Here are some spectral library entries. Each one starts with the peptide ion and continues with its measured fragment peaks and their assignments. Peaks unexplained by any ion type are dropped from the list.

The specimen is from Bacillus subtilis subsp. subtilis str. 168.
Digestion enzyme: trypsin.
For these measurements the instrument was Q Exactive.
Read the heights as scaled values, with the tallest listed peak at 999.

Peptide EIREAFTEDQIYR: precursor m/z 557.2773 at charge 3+
101.07 21 imm. Q
102.06 107 a1
120.08 999 imm. F
136.08 175 imm. Y
175.12 175 y1
203.10 40 internal-TE-CO
213.09 22 internal-TE-H2O
215.14 38 a2
231.10 32 internal-TE
244.10 77 internal-DQ
321.16 48 y2-NH3
338.18 250 y2
415.22 22 b7-H2O^2+
451.27 187 y3
510.27 33 b4-H2O
562.30 124 y4-NH3
571.32 30 a5
579.33 178 y4
581.31 123 b5-H2O
599.32 157 b5
677.33 22 y5-NH3
694.36 270 y5
718.39 131 a6
728.38 81 b6-H2O
746.39 168 b6
805.39 51 y6-H2O
823.40 165 y6
829.42 78 b7-H2O
847.44 44 b7
924.45 82 y7
976.48 38 b8
1091.51 28 b9
Confidence: 0.99

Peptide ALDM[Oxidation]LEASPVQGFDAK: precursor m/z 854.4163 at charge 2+
120.08 72 imm. F
129.10 152 y1-H2O
130.09 51 y1-NH3
147.11 127 y1
157.13 265 a2
169.13 65 internal-PV-CO
185.13 213 b2
197.13 64 internal-PV
218.15 235 y2
233.13 72 internal-M[Oxidation]L-CO
261.13 102 internal-M[Oxidation]L
263.07 716 internal-DM[Oxidation]
300.16 489 b3
314.17 75 internal-LEA
325.19 93 internal-PVQ
333.18 191 y3
376.15 315 internal-LDM[Oxidation]
390.17 37 internal-M[Oxidation]LE
447.19 456 b4
496.28 108 b5-CH4SO
505.20 97 internal-DM[Oxidation]LE
532.28 260 a5
537.27 455 y5
560.28 104 b5
625.32 104 b6-CH4SO
644.30 92 internal-PVQGFD
648.30 72 y6-NH3
665.32 218 y6
689.32 57 b6
822.41 41 precursor-CH4SO^2+
861.45 999 y8
948.48 653 y9
1019.52 861 y10
1130.55 101 y11-H2O
1148.56 706 y11
1261.64 249 y12
Confidence: 0.99

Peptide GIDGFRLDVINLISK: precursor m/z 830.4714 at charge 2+
120.08 77 imm. F
129.10 108 y1-H2O
130.09 40 y1-NH3
143.12 53 a2
147.11 100 y1
171.11 29 b2
199.18 11 internal-LI-CO
200.14 24 internal-IN-CO
201.12 11 internal-IS
216.13 63 y2-H2O
227.18 13 internal-LI
228.13 50 internal-IN
234.15 298 y2
341.22 15 internal-INL
347.23 80 y3
460.31 24 y4
543.80 13 b10^2+
574.35 21 y5
821.47 27 precursor-H2O^2+
874.44 52 b8
973.51 111 b9
1086.59 82 b10
1200.64 308 b11
1285.73 65 a12
1313.72 240 b12
1374.81 120 y12
1398.82 47 a13
1426.80 126 b13
1513.85 16 b14
1659.95 999 precursor
Confidence: 0.99

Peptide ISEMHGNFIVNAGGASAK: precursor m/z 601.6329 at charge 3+
110.07 226 imm. H
120.08 609 imm. F
129.10 317 y1-H2O
147.11 287 y1
201.12 140 b2
305.18 422 y3
433.24 143 y5
490.26 446 y6
561.30 564 y7
675.35 779 y8
769.33 132 b7
774.41 440 y9
916.40 999 b8
Confidence: 0.99

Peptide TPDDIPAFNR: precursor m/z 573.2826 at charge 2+
171.11 149 a2
175.12 116 y1
199.11 69 b2
213.09 83 internal-PD
328.11 300 internal-PDD
429.16 270 b4
441.20 80 internal-PDDI
514.25 80 y9-NH3^2+
604.32 999 y5
717.40 112 y6
832.43 74 y7
947.45 118 y8
Confidence: 0.99

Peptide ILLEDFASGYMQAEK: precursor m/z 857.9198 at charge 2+
120.08 37 imm. F
129.10 47 y1-H2O
130.09 37 y1-NH3
147.11 97 y1
199.18 810 a2
215.14 125 internal-LE-CO
227.18 999 b2
243.13 126 internal-LE
340.26 91 b3
347.19 83 y3
358.16 221 internal-LED
475.25 45 y4
566.31 43 b5-H2O
606.29 112 y5
826.37 189 y7
913.41 289 y8
984.44 306 y9
1131.51 120 y10
1246.54 167 y11
1375.58 123 y12
1488.68 126 y13
Confidence: 0.99